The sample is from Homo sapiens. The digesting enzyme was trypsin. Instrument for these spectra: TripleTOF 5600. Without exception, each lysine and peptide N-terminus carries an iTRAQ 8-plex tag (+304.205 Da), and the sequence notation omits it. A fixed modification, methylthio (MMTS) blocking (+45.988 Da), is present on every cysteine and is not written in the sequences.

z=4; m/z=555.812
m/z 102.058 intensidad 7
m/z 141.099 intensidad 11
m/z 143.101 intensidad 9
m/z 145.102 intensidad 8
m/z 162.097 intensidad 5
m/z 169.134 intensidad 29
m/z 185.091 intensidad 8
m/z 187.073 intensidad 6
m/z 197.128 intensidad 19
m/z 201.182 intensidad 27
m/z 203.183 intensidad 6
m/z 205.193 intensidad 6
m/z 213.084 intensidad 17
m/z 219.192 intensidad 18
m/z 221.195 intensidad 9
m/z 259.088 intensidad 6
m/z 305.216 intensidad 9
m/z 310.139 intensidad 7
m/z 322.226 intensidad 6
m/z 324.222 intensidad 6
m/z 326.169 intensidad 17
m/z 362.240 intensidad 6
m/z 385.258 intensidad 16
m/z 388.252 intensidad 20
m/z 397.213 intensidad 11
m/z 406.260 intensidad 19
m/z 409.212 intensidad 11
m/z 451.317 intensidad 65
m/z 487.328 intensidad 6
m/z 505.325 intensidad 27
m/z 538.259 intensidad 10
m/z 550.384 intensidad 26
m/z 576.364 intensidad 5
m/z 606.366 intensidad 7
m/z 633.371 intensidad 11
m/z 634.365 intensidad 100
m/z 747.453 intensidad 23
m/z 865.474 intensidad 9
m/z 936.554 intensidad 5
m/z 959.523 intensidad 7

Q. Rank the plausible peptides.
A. TVEIPDPVEAGEEVK
Confidence: confident, 99%

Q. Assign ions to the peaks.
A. int. PV-CO (169.134), int. PD-CO (185.091), int. PV (197.128), int. PD (213.084), int. PDP (310.139), int. IPD (326.169), b1 (406.260), y1 (451.317), b2 (505.325), y2 (550.384), a3 (606.366), b3 (634.365), b4 (747.453), y5 (865.474), b6 (959.523)

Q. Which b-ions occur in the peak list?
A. b1, b2, b3, b4 and b6.